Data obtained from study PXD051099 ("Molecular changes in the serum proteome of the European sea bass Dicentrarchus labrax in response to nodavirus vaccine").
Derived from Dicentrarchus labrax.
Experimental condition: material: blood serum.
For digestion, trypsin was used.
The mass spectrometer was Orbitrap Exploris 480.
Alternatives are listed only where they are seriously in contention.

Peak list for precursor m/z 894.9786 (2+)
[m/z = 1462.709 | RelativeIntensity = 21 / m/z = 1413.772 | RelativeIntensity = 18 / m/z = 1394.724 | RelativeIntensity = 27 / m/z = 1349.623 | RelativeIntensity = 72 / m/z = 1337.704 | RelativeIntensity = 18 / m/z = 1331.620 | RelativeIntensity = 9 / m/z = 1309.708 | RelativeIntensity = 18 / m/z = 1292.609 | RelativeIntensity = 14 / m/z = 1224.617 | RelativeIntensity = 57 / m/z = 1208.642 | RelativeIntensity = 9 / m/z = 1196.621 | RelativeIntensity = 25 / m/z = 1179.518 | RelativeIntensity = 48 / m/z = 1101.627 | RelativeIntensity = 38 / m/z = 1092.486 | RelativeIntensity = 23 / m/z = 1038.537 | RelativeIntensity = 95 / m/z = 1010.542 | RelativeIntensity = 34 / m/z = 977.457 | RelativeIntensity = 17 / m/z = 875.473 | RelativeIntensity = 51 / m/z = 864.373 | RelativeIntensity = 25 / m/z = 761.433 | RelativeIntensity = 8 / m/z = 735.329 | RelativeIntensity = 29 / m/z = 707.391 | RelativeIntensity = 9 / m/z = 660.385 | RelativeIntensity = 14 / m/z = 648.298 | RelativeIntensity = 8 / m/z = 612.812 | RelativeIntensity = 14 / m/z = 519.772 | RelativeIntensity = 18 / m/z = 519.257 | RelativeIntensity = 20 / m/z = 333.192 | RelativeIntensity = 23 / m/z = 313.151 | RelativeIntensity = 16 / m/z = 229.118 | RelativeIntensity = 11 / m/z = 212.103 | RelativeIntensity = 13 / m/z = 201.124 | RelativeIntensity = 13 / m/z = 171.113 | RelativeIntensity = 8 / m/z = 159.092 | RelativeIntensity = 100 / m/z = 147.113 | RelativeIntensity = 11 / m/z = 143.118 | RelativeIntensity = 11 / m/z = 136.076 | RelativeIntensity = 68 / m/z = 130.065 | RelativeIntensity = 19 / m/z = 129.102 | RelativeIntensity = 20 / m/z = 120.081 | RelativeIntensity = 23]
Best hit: DLFPNTPASTLISVTGR (90%)
Modified residues: none
Molecular formula: C79H129N21O26
Error: +0.5 ppm
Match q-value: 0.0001
Protein: Complement component c3-1 (C3, F8R8R0)
Residues: 959-975
Species: Dicentrarchus labrax
Observed mass: 1787.943 Da
Order not fixed by the main ion series: D1-L2, P4-T6, P7-V14, T15-R17
Annotated peaks:
120.08	F immonium
201.12	a2+
229.12	b2+
333.19	y3+
707.39	y14++
1101.63	y11+
1413.77	y14+